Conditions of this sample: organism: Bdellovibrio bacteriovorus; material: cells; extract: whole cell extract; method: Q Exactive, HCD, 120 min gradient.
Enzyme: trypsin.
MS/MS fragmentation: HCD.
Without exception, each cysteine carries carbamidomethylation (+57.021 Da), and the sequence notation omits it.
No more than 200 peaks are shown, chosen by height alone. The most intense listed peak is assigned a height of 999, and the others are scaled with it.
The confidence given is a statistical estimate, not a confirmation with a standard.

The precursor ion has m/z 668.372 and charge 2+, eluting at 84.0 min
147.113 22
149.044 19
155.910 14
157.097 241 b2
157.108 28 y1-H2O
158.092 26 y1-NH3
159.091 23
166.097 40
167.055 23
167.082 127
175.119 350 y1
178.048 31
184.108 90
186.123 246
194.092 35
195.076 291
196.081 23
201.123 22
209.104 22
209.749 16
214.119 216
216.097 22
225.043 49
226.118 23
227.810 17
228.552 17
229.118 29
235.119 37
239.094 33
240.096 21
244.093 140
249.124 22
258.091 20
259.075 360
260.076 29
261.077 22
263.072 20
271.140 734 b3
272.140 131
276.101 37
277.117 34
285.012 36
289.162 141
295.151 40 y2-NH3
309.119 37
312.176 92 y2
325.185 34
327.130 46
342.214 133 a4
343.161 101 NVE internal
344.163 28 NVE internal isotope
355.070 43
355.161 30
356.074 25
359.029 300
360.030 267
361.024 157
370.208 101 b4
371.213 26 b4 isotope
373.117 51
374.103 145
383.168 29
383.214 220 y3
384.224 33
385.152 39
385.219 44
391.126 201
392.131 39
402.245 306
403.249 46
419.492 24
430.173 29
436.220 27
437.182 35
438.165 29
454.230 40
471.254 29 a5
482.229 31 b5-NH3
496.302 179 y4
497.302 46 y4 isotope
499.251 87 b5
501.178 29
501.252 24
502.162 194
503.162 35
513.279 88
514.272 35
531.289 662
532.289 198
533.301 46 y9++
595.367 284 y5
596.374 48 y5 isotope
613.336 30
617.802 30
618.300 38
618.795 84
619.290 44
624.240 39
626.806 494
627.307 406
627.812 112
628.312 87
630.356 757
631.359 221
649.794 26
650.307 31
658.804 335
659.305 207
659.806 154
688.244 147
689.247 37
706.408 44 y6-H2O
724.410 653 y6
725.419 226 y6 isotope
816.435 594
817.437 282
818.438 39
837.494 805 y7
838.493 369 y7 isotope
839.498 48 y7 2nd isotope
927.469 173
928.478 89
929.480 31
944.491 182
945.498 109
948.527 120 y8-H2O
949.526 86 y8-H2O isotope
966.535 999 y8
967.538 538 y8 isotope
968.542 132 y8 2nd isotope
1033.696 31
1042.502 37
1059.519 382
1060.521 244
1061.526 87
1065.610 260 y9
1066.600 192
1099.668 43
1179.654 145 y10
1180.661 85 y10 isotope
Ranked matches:
1) GVNVEIEVIAHR 70%
2) GVNVEIEVLAHR 25%
Leucine and isoleucine cannot be told apart here.
Precursor neutral mass: 1334.729 Da
Likely co-fragmented peptide: QM[+15.9949]DQWVELNR (2+, m/z 667.81): 276.101 is b2; 289.162 is y2; 391.126 is b3; 402.245 is y3; 531.289 is y4; 630.356 is y5; 816.435 is y6; 944.491 is y7; 1059.519 is y8